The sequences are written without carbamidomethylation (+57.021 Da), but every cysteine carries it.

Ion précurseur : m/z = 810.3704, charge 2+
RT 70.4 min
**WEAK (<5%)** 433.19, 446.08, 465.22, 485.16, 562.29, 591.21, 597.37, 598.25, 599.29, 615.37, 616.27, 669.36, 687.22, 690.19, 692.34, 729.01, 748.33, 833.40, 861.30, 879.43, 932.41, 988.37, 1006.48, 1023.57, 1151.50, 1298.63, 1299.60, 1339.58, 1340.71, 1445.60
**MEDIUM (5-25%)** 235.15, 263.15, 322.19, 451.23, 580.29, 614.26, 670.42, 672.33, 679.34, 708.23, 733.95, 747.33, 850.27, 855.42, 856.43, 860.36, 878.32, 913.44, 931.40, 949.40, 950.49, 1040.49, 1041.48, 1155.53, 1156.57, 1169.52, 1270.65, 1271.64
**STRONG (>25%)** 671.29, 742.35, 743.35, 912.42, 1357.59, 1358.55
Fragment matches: y3 at 451.23, y4 at 614.26, y5 at 671.29, y6 at 742.35, y7 at 855.42, y8 at 912.42, y9 at 1040.49, y10 at 1155.53, y11 at 1270.65, y12 at 1357.59, y12²⁺ at 679.34, y13²⁺ at 729.01, b2 at 263.15, b4 at 465.22, b5 at 580.29, b6 at 708.23, b8 at 878.32, b9 at 949.40, b10 at 1006.48, b11 at 1169.52, b12 at 1298.63, b13 at 1445.60, y3-H2O at 433.19, y9-NH3 at 1023.57, y12-H2O at 1339.58, y12-H2O²⁺ at 670.42, b5-H2O at 562.29, b6-H2O at 690.19, b7-H2O at 747.33, b8-H2O at 860.36, b9-H2O at 931.40, b10-H2O at 988.37, b11-H2O at 1151.50, a2 at 235.15, y2 or a3 at 322.19, y4 isotope at 615.37, y5 isotope at 672.33, y6 isotope at 743.35, y7 isotope at 856.43, b8 isotope at 879.43, y8 isotope at 913.44, b9 isotope at 950.49, y9 isotope at 1041.48, y10 isotope at 1156.57, y11 isotope at 1271.64, y12-H2O isotope at 1340.71, y12 isotope at 1358.55
Peptide: YVSDDQGLAGYEFR
Assignment confidence: secure, 99%
Lower-ranked matches: none
Elemental formula: C72H102N18O25 | Precursor error: -0.1 ppm | Share of listed intensity explained: 92% | Protein match: Lipoprotein (mhp378, Q600S6) | Taxon: Mesomycoplasma hyopneumoniae | Measured neutral mass: 1618.726 Da

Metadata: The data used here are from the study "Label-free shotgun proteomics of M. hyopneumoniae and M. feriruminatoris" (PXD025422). Species listed for the study: Mesomycoplasma hyopneumoniae 232 and Mycoplasma feriruminatoris. Experimental condition: strain: 232; material: cells; medium: Hayflick medium without glucose with 0.5% sodium pyruvate; time: 48 h growth. The protease here was trypsin. Instrument and fragmentation method: LTQ Orbitrap Velos, CID. Expect fragment mass errors of up to 0.5 m/z.